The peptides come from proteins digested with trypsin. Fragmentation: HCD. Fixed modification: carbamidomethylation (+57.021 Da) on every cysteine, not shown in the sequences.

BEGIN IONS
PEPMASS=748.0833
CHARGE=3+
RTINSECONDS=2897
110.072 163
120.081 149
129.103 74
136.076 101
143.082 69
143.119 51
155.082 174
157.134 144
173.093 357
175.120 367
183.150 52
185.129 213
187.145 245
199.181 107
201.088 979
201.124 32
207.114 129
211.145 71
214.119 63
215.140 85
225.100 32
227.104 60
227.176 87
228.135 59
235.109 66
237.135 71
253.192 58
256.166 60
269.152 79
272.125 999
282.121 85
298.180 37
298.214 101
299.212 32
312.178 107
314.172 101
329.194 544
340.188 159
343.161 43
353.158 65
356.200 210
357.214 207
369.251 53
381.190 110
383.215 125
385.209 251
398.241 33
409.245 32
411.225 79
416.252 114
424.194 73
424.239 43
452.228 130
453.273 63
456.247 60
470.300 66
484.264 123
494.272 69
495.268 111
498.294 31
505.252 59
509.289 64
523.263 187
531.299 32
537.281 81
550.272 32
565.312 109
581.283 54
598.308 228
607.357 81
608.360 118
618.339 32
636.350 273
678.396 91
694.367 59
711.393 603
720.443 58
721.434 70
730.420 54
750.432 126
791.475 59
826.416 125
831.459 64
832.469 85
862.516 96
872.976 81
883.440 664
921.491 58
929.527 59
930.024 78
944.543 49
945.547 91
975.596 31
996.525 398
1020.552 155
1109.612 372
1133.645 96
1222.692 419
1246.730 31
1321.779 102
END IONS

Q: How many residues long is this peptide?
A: Peptide length = 22 residues.

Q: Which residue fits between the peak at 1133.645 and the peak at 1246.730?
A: Gap 113.085: leucine or isoleucine (L/I), residue mass 113.084.

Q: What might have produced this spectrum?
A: AEALLAAGSHVIILGDLNTAHR
Confidence: confident

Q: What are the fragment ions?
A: 110.072 (immonium H); 143.082 (internal AA); 157.134 (internal AL-28); 173.093 (a2); 175.120 (y1); 185.129 (internal AL); 199.181 (internal LL-28); 201.088 (b2); 225.100 (internal SH); 227.176 (internal LL); 228.135 (internal LN); 237.135 (internal HV); 256.166 (internal LAA); 272.125 (b3); 282.121 (internal GSH); 298.214 (internal ALL); 312.178 (y2); 314.172 (internal EAL); 343.161 (internal DLN); 353.158 (internal AGSH); 356.200 (y6(2+)); 357.214 (a4); 369.251 (internal ALLA); 381.190 (internal GSHV); 383.215 (y3); 385.209 (b4); 424.194 (internal NTAH); 470.300 (a5); 484.264 (y4); 498.294 (b5); 581.283 (y5-17); 598.308 (y5); 694.367 (y6-17); 711.393 (y6); 826.416 (y7); 872.976 (y17(2+)); 883.440 (y8); 921.491 (b10); 929.527 (y18(2+)); 930.024 (y18(2+) iso1); 996.525 (y9); 1020.552 (b11); 1109.612 (y10); 1133.645 (b12); 1222.692 (y11); 1246.730 (b13)

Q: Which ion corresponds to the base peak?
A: That's b3 at m/z 272.125, in other words the first 3 residues (AEA), charge 1+.

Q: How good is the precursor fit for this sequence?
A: Using the theoretical m/z of 748.0816, one obtains an error of +2.3 ppm.

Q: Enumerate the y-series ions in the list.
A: y1, y2, y3, y4, y5, y6, y7, y8, y9, y10, y11, y17 and y18.

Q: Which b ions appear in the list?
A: b2, b3, b4, b5, b10, b11, b12 and b13.